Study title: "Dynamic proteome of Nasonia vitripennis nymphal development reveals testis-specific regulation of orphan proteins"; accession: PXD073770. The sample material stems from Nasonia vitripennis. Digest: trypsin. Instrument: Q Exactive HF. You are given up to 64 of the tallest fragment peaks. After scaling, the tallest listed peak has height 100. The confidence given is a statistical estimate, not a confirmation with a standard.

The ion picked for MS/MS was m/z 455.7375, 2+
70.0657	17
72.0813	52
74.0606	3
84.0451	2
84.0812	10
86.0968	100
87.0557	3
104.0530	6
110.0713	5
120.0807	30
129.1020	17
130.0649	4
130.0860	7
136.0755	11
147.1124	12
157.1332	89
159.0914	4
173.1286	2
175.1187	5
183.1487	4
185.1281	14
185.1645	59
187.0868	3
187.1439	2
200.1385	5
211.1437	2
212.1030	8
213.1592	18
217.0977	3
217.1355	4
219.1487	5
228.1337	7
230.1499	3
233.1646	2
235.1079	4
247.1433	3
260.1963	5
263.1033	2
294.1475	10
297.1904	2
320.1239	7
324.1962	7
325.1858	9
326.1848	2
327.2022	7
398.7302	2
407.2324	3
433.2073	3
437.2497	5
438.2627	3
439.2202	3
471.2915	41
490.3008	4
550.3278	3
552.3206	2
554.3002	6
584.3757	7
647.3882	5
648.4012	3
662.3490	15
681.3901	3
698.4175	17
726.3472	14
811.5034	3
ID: AIGDFLM[Oxidation]K - 0.99
Elemental formula: C41H67N9O12S | Precursor mass error: -2.8 ppm | Share of listed intensity explained: 50% | Backbone bonds with an ion: 5 of 7 | Taxon: Nasonia vitripennis | Measured neutral mass: 909.460 Da | Residues whose order the peaks leave open: A1-I2, G3-D4
Annotation:
147.1124: y1
294.1475: y2
407.2324: y3
554.3002: y4
726.3472: y6
185.1281: b2
129.1020: y1-H2O
130.0860: y1-NH3
230.1499: y2-CH4SO
490.3008: y4-CH4SO
662.3490: y6-CH4SO
157.1332: a2
235.1079: int DF-CO
263.1033: int DF
320.1239: int GDF
433.2073: int IGDF
84.0812: imm. K-NH3
86.0968: imm. L/I
104.0530: imm. M
120.0807: imm. F
Probably mixed in: VLNLPNIK, charge 2, m/z 455.79; its peaks: b2 213.1592, y2 260.1963, b3 327.2022, y4 471.2915, y5 584.3757, y6 698.4175, y7 811.5034